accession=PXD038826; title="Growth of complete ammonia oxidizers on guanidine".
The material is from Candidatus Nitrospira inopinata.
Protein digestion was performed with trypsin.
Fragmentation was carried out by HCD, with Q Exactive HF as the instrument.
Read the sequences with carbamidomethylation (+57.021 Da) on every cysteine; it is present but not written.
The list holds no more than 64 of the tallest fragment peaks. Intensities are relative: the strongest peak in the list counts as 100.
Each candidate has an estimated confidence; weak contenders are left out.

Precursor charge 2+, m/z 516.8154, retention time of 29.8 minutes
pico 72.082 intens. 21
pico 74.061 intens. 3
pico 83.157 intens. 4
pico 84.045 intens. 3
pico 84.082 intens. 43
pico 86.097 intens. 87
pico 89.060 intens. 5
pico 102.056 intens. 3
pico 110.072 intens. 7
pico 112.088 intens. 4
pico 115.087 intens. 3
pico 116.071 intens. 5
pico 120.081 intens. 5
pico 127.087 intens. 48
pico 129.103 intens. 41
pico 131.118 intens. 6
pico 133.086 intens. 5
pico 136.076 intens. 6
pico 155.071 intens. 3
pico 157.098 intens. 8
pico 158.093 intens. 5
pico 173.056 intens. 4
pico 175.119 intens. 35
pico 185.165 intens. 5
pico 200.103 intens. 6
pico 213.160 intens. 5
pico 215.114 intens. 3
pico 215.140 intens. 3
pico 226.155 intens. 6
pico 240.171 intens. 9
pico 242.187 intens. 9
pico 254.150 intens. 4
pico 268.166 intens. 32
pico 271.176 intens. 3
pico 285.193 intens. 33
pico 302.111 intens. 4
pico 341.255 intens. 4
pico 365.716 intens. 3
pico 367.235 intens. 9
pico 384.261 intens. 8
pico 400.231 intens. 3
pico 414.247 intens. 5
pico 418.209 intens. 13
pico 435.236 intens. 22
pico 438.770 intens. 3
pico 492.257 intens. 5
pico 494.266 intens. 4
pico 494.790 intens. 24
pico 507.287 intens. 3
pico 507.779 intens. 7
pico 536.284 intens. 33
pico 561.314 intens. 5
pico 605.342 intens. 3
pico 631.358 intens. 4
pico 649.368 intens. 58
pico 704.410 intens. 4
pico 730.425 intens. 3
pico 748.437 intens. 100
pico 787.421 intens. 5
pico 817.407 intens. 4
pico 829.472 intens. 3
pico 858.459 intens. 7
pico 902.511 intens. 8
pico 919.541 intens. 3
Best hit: LK[Carbamyl]VLTPYR
Match confidence: 70%
Also possible: [Carbamyl]-LKVLTPYR (prob. 20%)
From protein: Ornithine carbamoyltransferase (argF, A0A0S4KX58); Protein positions: 253-260; Neutral mass: 1031.616 Da
Peaks accounted for, assuming the first: 748.437 y6; 86.097 L/I immonium; 649.368 y5; 175.119 y1; 285.193 b2; 536.284 y4; 268.166 b2-NH3; 435.236 y3; 72.082 V immonium; 418.209 y3-NH3; 240.171 b4-H2O++; 367.235 b3-NH3; 902.511 y7-NH3; 384.261 b3; 136.076 Y immonium; 213.160 int(VL); 185.165 int(VL-CO); 158.093 y1-NH3; 112.088 R-NH3 immonium; 631.358 y5-H2O; 919.541 y7; 215.140 int(LT); 730.425 y6-H2O; 271.176 int(K[Carbamyl]V); 365.716 y6-H2O++; 74.061 T immonium